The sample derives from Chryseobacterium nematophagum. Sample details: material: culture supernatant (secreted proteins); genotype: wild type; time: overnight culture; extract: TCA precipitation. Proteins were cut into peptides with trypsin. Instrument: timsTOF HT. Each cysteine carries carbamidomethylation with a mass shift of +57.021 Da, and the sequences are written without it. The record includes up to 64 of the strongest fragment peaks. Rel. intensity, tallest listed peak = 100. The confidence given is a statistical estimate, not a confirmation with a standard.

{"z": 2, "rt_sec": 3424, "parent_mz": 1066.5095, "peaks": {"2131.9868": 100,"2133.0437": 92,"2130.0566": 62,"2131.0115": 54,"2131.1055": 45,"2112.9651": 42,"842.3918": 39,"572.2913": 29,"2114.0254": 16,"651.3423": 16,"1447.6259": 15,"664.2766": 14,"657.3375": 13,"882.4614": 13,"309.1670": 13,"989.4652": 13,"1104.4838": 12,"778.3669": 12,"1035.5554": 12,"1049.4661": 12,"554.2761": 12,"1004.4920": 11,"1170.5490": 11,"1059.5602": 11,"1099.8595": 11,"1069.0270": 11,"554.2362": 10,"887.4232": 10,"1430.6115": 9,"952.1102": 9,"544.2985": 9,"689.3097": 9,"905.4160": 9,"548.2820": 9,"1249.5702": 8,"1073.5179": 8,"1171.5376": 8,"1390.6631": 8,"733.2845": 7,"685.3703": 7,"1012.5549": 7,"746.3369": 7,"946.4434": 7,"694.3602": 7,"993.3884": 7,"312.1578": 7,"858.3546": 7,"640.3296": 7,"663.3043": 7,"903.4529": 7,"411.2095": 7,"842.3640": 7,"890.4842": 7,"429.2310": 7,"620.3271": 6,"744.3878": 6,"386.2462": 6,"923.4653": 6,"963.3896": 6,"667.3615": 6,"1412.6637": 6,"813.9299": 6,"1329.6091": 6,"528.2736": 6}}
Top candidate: EITEVLSQQDFPEFFM(ox)R
Confidence in the match: very likely
Mods: oxidation on M16
Molecular formula: C96H142N22O31S
Calculated monoisotopic mass: 2130.9932 Da
Precursor error: +5.3 ppm
Bond coverage: 5 of 16
Protein's organism: Chryseobacterium nematophagum
Precursor neutral mass: 2131.004 Da
Assignments:
2131.9868 precursor
842.3918 y6
572.2913 b5
1447.6259 y11
882.4614 b8-H2O
989.4652 y7
1104.4838 y8
554.2761 b5-H2O
1430.6115 y11-NH3
544.2985 a5
685.3703 b6
667.3615 b6-H2O